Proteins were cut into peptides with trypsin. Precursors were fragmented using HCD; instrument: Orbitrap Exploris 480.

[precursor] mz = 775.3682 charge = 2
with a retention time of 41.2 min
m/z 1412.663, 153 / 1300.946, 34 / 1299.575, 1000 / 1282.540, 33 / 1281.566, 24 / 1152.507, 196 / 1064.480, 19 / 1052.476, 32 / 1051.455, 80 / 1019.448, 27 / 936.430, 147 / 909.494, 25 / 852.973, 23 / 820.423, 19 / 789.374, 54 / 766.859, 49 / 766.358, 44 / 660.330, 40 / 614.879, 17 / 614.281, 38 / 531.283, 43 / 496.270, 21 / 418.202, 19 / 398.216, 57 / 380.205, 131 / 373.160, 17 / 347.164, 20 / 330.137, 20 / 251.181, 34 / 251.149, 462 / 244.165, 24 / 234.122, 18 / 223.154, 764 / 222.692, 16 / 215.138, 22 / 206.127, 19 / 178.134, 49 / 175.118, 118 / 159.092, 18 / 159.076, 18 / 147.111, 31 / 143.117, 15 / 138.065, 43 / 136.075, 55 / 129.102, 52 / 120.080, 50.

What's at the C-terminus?
R = arginine.

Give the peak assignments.
mz,ion
1299.575,y(11)
223.154,a(2)
251.149,b(2)
1152.507,y(10)
1412.663,y(12)
936.430,y(8)
380.205,b(3)-H2O
175.118,y(1)
1051.455,y(9)
398.216,b(3)
789.374,y(7)
120.080,immonium F
766.859,parent-NH3++
766.358,parent-H2O++
531.283,y(5)
660.330,y(6)
614.281,b(5)
1282.540,y(11)-NH3
1019.448,b(8)
1281.566,y(11)-H2O
347.164,y(3)
330.137,y(3)-NH3
418.202,y(4)

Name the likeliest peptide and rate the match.
HIFTDFEELAGDR
Certainty: confident, 99%
Also possible: none

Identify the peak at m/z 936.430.
The signal at m/z 936.430 is annotated y(8): the last 8 residues (FEELAGDR), charge 1+.

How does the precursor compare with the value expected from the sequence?
Error +0.6 ppm vs. calculated m/z 775.3677.

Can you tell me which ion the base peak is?
Ion: y(11). m/z: 1299.575. Corresponds to the last 11 residues (FTDFEELAGDR), charge 1+.

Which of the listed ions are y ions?
y1, y3, y4, y5, y6, y7, y8, y9, y10, y11 and y12.